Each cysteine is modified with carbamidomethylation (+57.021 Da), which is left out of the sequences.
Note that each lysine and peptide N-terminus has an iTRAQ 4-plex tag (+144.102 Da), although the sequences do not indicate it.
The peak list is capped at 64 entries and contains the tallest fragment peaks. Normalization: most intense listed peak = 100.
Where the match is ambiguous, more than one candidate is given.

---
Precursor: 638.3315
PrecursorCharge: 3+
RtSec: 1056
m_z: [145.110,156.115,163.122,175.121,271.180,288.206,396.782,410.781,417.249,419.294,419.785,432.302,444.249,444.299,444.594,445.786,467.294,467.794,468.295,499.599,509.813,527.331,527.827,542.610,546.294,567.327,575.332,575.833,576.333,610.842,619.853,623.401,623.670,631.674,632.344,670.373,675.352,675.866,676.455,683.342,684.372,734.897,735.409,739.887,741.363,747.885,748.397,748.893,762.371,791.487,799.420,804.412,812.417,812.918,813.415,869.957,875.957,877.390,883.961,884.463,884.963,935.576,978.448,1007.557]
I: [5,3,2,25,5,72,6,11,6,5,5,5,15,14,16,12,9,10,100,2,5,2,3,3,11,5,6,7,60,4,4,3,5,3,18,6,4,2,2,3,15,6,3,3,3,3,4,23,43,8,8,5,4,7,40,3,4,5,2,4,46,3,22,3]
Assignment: KMKDTDSEEEIR, probability 99%
Modifications: only the fixed ones | Molecular formula: C71[13C]9H137N20[15N]3O28S | Theoretical neutral mass: 1911.9937 Da | Precursor mass error: -11.0 ppm | Explained intensity: 66% | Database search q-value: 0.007 | Organism: Homo sapiens | Residues the ladder does not order: K1-M2, T5-D6
Assignments:
- intact tag, 145.110
- y1, 175.121
- y2-NH3, 271.180
- y2, 288.206
- b3++, 410.781
- y3, 417.249
- b4++, 468.295
- b5-H2O++, 509.813
- y4, 546.294
- b6-H2O++, 567.327
- b6++, 576.333
- b7-H2O++, 610.842
- b7++, 619.853
- prec-H2O+++, 632.344
- y10++, 683.342
- b8++, 684.372
- b9-H2O++, 739.887
- b9++, 748.893
- y6, 762.371
- b10-H2O++, 804.412
- b10++, 813.415
- b11++, 869.957
- b4, 935.576
- y8, 978.448

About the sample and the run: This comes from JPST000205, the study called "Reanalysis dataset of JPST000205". Taxonomy: Homo sapiens. The peptides come from proteins digested with trypsin. Which instrument? LTQ Orbitrap Velos.